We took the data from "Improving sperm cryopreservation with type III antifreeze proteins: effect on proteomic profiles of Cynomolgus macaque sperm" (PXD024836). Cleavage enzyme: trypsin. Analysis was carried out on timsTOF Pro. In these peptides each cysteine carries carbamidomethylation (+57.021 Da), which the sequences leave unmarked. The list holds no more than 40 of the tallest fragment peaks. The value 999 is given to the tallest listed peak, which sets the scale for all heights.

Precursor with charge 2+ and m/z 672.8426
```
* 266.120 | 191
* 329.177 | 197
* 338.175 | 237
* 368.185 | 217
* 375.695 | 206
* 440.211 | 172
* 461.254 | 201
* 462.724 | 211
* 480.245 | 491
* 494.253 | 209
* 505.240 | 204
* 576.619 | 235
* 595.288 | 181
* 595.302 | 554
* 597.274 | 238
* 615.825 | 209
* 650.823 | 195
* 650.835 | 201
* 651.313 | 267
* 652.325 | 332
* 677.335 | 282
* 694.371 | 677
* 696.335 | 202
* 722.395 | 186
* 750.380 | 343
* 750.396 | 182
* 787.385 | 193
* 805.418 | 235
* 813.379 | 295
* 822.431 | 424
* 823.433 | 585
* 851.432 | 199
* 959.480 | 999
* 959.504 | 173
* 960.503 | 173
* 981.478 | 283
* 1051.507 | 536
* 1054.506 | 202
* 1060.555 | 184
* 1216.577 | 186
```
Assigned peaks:
494.25	y4
595.30	y5 +T
694.37	y6 +V
822.43	y7 +Q
959.50	y8 +H
480.25	y8^2
615.83	y11^2 +ATV
651.31	b7
750.40	b8 +V
375.70	b8^2
851.43	b9 +T
1051.51	b11 +EA
677.34	y6-NH3
368.19	b5-H2O
505.24	b6-H2O
823.43	a9
329.18	internal QVT
960.50	y8 isotope
Proposed sequence: GGATVHQVTEAFK (0.99)
PTMs: none
Chemical formula: C59H93N17O19
Share of listed intensity explained: 50%
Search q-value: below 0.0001
Observed mass: 1343.671 Da
Termini: one end was not made by the enzyme
Order taken from the database: A3-V5, E10-A11, F12-K13